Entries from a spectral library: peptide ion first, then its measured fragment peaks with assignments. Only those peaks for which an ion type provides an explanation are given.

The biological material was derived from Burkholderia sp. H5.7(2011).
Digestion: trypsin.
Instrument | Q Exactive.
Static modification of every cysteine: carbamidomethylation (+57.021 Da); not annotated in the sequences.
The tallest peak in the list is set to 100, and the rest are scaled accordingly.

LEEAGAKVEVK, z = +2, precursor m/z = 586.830
84.045	15	imm(E-H2O)
84.081	36	imm(K-NH3)
86.097	79	imm(L/I)
102.055	12	imm(E)
129.102	59	y1-H2O
130.086	18	y1-NH3
147.113	53	y1
215.139	100	a2
228.170	4	y2-H2O
231.095	5	EE-CO internal
241.082	5	EE-H2O internal
243.133	80	b2
246.181	52	y2
259.092	6	EE internal
372.178	21	b3
401.243	12	y8++
456.279	5	y4-H2O
456.760	21	y9-H2O++
457.256	4	y9-NH3++
465.764	31	y9++
474.289	13	y4
521.281	17	y10-H2O++
530.284	19	y10++
578.306	4	precursor-NH3++
602.378	6	y5
673.420	10	y6
730.446	44	y7
801.481	38	y8
912.508	14	y9-H2O
927.479	18	b9
930.524	57	y9
1026.547	6	b10
1059.550	13	y10
Reliability: 99%

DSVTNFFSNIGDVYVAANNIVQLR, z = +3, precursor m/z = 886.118
187.108	6	SV internal
203.066	6	b2
284.126	20	b3-H2O
288.204	9	y2
302.139	8	b3
403.182	7	b4
416.263	27	y3
515.332	48	y4
628.413	8	y5
664.302	8	b6
742.458	25	y6
856.510	38	y7
927.543	68	y8
981.549	10	y9-NH3
998.580	100	y9
1097.645	43	y10
1125.505	9	b10
1260.702	34	y11
1531.814	8	y14
Reliability: 99%

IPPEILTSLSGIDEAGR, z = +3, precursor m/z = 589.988
143.117	12	GI-CO internal
171.113	7	GI internal
175.118	20	y1
183.150	7	a2
211.142	6	b2
232.137	8	y2
303.177	23	y3
324.155	8	PPE internal
340.183	8	PEI internal
432.218	36	y4
437.236	28	b4
547.244	100	y5
550.319	42	b5
660.329	9	y6
663.406	12	b6
717.349	53	y7
746.442	7	b7-H2O
804.380	84	y8
833.469	21	b8-H2O
851.473	12	b8
1004.490	8	y10
Reliability: 99%

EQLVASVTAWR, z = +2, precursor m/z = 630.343
101.072	13	imm(Q)
102.056	20	a1
143.118	16	VA-CO internal
155.082	8	TA-H2O internal
159.076	5	AS internal
159.092	6	imm(W)
171.113	13	VA internal
173.093	8	TA internal
175.120	31	y1
201.124	12	VT internal
240.098	75	b2-H2O
242.151	6	QL internal
258.109	80	b2
353.182	66	b3-H2O
361.198	7	y2
371.193	32	b3
432.237	9	y3
533.284	26	y4
621.335	6	precursor-H2O++
632.355	11	y5
719.383	28	y6
889.491	100	y8
1002.576	66	y9
Reliability: 99%